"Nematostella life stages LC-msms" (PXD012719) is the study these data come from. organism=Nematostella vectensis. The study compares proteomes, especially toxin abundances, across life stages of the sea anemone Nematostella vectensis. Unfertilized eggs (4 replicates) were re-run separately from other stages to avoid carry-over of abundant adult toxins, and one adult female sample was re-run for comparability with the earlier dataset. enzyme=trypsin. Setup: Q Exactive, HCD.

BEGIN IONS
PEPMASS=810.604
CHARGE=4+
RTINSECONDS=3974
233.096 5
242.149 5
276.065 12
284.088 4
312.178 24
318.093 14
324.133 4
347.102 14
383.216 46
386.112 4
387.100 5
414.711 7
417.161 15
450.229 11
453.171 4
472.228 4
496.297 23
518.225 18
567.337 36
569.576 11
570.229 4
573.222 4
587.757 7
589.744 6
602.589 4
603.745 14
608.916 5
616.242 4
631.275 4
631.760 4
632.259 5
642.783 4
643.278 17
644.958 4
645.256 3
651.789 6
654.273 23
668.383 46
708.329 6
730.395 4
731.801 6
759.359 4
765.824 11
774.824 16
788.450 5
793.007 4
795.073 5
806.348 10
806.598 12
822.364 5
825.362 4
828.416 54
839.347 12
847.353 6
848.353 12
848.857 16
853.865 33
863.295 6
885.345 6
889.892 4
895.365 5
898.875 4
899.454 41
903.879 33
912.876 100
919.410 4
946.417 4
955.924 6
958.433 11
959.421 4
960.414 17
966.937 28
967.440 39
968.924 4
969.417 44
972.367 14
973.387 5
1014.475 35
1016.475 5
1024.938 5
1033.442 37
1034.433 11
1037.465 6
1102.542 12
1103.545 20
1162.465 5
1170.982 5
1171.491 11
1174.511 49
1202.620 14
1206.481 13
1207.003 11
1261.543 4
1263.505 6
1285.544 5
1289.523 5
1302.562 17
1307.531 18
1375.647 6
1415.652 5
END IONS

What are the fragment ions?
b2	233.096
internal IQ	242.149
internal C(cam)D	276.065
y2	312.178
internal C(cam)DA	347.102
y3	383.216
y7++	414.711
y8++	450.229
y4	496.297
internal PGSFE	518.225
y5	567.337
y10++	587.757
b10++	603.745
b16+++	608.916
y11-H2O++	642.783
y11-NH3++	643.278
y17+++	644.958
b11-H2O++	645.256
y11++	651.789
b11++	654.273
y6	668.383
y12++	708.329
b14-H2O++	765.824
b14++	774.824
precursor-NH3++++	806.348
precursor-NH3++++ isotope	806.598
y7	828.416
b15-H2O++	839.347
b15++	848.353
b15++ isotope	848.857
b7	885.345
y15++	889.892
y8	899.454
b16-H2O++	903.879
b16++	912.876
y17-NH3++	958.433
b17-H2O++	960.414
y17++	966.937
y17++ isotope	967.440
b17++	969.417
b8	972.367
y9	1014.475
b18-NH3++	1024.938
b18++	1033.442
b20-NH3++	1162.465
b20++	1170.982
b20++ isotope	1171.491
y10	1174.511
b10	1206.481
y11-NH3	1285.544
b11-H2O	1289.523
y11	1302.562
b11	1307.531
y12	1415.652

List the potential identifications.
MTEEEQHSPHTPGSFEIQC(cam)DAC(cam)TAIAHR
Confidence: 99%
Other candidates: none close

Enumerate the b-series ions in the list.
b2, b7, b8, b10, b11, b14, b15, b16, b17, b18 and b20.

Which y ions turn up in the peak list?
y2, y3, y4, y5, y6, y7, y8, y9, y10, y11, y12, y15 and y17.

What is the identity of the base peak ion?
What appears at m/z 912.876 is b16++, namely the first 16 residues (MTEEEQHSPHTPGSFE), charge 2+.